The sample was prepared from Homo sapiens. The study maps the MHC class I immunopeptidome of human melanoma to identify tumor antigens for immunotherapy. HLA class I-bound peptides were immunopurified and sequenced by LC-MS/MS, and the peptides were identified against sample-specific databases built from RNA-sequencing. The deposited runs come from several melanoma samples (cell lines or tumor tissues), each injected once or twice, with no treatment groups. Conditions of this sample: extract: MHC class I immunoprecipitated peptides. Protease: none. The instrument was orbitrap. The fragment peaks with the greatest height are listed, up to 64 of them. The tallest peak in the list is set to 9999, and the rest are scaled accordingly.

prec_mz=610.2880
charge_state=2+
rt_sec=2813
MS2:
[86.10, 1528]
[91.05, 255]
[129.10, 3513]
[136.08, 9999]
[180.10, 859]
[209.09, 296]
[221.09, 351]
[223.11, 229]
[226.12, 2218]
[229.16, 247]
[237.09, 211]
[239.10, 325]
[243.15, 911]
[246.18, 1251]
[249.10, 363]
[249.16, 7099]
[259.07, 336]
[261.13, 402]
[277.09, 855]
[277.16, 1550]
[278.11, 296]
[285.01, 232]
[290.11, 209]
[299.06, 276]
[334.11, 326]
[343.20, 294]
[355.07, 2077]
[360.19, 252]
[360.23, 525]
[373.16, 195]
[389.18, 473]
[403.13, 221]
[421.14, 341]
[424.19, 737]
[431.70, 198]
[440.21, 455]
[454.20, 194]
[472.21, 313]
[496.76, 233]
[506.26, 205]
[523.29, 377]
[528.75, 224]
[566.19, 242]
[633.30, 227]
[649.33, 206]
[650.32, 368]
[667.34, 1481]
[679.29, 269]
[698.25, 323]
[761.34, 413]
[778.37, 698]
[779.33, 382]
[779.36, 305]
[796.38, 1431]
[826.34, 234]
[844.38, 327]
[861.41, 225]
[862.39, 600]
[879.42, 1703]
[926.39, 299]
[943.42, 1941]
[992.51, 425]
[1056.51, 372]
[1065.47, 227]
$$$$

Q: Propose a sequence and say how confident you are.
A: YLM(ox)EGSYNKV
Match confidence: near certain

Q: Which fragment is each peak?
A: 86.10 -> immonium L/I; 136.08 -> immonium Y; 229.16 -> y2-NH3; 243.15 -> int. NK; 246.18 -> y2; 249.16 -> a2; 259.07 -> int. M(ox)E-H2O; 261.13 -> int. LM(ox); 277.09 -> int. M(ox)E; 277.16 -> b2; 278.11 -> int. YN; 334.11 -> int. M(ox)EG; 343.20 -> y3-NH3; 360.19 -> b3-CH4SO; 421.14 -> int. M(ox)EGS; 424.19 -> b3; 440.21 -> y8-CH4SO 2+; 472.21 -> y8 2+; 496.76 -> y9-CH4SO 2+; 506.26 -> y4-NH3; 523.29 -> y4; 528.75 -> y9 2+; 649.33 -> y6-H2O; 650.32 -> y6-NH3; 667.34 -> y6; 778.37 -> y7-H2O; 779.36 -> y7-NH3; 796.38 -> y7; 879.42 -> y8-CH4SO; 926.39 -> y8-NH3; 943.42 -> y8; 992.51 -> y9-CH4SO; 1056.51 -> y9

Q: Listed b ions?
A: b2 and b3.

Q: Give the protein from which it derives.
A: 26S proteasome non-ATPase regulatory subunit 8 (PSMD8, P48556), residues 235 to 244.

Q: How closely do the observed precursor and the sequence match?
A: The m/z should be 610.2868 in theory, so the error is +1.9 ppm.